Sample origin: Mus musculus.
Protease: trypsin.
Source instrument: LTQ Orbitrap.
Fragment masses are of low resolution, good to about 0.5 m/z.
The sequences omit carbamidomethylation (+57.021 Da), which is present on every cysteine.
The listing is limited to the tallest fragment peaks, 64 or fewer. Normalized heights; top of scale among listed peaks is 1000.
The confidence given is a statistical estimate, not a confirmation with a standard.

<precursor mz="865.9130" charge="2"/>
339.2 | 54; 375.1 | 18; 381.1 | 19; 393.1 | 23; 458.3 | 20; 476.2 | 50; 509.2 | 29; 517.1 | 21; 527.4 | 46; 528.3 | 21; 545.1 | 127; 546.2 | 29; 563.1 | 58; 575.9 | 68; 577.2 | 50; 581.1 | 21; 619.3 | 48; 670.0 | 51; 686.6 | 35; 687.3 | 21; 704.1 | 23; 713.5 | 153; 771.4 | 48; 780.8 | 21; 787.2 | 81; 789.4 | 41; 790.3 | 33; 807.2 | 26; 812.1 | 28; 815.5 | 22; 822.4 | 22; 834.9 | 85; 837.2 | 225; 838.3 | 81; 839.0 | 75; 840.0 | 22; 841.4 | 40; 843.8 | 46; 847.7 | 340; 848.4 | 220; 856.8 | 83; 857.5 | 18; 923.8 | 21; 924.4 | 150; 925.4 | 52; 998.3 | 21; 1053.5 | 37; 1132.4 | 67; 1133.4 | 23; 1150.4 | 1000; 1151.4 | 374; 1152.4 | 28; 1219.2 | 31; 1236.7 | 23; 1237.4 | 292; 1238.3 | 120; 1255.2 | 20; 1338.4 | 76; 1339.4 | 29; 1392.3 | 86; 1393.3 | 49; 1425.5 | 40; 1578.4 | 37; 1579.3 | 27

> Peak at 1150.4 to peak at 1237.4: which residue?
Between the peaks lies a gap of 87.0, matching serine (S), for which the residue mass is 87.0.

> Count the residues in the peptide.
15 residues long.

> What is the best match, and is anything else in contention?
{"TGFSTSPESPYTHWK[Label:13C(6)]": "confident"}

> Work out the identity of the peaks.
y2 339.2
b4-H2O 375.1
b4 393.1
b6-H2O 563.1
y4 577.2
b6 581.1
y10²⁺ 619.3
y12²⁺ 713.5
y13²⁺ 787.2
b8 807.2
y6 837.2
y6 isotope 838.3
precursor-H2O²⁺ 856.8
y7 924.4
y7 isotope 925.4
y8 1053.5
y9-H2O 1132.4
y9 1150.4
y9 isotope 1151.4
y10 1237.4
y10 isotope 1238.3
b12 1255.2
y11 1338.4
y11 isotope 1339.4
b13 1392.3
b13 isotope 1393.3
y12 1425.5
b14 1578.4
b14 isotope 1579.3